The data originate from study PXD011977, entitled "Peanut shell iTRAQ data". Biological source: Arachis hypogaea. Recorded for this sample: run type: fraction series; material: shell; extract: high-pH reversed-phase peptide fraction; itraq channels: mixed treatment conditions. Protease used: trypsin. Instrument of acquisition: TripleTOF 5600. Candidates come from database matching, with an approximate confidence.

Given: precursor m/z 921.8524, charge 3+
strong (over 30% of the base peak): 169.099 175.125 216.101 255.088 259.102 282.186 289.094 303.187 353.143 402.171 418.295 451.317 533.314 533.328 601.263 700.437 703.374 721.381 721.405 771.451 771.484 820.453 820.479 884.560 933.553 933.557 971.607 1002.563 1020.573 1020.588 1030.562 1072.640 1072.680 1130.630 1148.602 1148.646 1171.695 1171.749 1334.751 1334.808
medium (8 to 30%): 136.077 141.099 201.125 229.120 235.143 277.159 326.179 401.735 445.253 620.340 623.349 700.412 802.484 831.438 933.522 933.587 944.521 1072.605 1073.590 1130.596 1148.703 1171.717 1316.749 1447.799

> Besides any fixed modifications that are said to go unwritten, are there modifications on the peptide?
Yes, the peptide is modified: an iTRAQ 8-plex tag on the N-terminus.

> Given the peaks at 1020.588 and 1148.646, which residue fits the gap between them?
The peaks are 128.058 apart, matching glutamine (Q) with residue mass 128.059.

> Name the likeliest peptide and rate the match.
{"[iTRAQ8plex]-LDSTVLSQPAIYVTSLAAVELLR": 0.99}

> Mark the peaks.
136.077 [immonium Y], 418.295 [b1], 533.328 [b2], 700.437 [y6], 721.405 [b4], 771.484 [y7], 820.479 [b5], 884.560 [y8], 933.557 [b6], 971.607 [y9], 1002.563 [b7-18], 1020.588 [b7], 1072.605 [y20^2], 1072.640 [y10], 1130.630 [b8-18], 1148.646 [b8], 1171.695 [y11], 1316.749 [b10], 1334.751 [y12]